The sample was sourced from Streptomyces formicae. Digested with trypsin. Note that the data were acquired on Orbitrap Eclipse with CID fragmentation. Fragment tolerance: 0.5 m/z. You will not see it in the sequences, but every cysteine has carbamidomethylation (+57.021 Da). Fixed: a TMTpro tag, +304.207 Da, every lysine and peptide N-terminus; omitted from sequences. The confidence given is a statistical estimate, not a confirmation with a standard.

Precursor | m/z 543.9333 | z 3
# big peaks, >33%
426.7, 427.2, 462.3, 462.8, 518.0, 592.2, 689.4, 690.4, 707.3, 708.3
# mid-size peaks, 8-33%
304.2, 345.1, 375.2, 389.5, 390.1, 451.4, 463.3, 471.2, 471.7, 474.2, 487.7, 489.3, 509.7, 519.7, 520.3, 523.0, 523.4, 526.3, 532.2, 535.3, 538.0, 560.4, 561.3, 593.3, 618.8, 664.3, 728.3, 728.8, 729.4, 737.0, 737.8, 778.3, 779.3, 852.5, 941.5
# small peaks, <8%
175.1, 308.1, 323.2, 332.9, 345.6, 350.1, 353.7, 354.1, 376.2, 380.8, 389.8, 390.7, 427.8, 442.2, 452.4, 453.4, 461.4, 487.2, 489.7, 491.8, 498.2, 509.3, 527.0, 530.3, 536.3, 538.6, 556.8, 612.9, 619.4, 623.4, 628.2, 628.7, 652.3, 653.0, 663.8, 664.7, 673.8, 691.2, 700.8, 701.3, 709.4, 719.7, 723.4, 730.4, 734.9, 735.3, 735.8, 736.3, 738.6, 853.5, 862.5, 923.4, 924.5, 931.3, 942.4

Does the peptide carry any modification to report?
No reportable modification.

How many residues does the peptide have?
Number of residues: 12.

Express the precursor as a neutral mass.
1628.778 Da, where the mass equals 3 times (m/z − 1.00728).

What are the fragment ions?
175.1 → y(1)
304.2 → y(2)
375.2 → y(3)
535.3 → y(4)
592.2 → y(5)
707.3 → y(6)
354.1 → y(6)^2
778.3 → y(7)
389.8 → y(7)^2
941.5 → y(8)
471.2 → y(8)^2
489.3 → b(2)
560.4 → b(3)
689.4 → b(4)
852.5 → b(5)
426.7 → b(5)^2
462.3 → b(6)^2
519.7 → b(7)^2
664.3 → b(10)^2
728.3 → b(11)^2
461.4 → a(2)
345.1 → y(6)-18^2 or b(4)^2
538.0 → precursor-18^3
376.2 → y(3) M+1
536.3 → y(4) M+1
561.3 → b(3) M+1
593.3 → y(5) M+1
690.4 → b(4) M+1
708.3 → y(6) M+1
779.3 → y(7) M+1
853.5 → b(5) M+1
942.4 → y(8) M+1

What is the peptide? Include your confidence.
LAAEYADGCAER (0.99)

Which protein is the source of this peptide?
Putative secreted tripeptidylaminopeptidase (KY5_0355c, A0A291Q1H4), residues 184 to 195.

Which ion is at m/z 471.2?
m/z 471.2 represents y(8)^2, namely the last 8 residues (YADGCAER), charge 2+.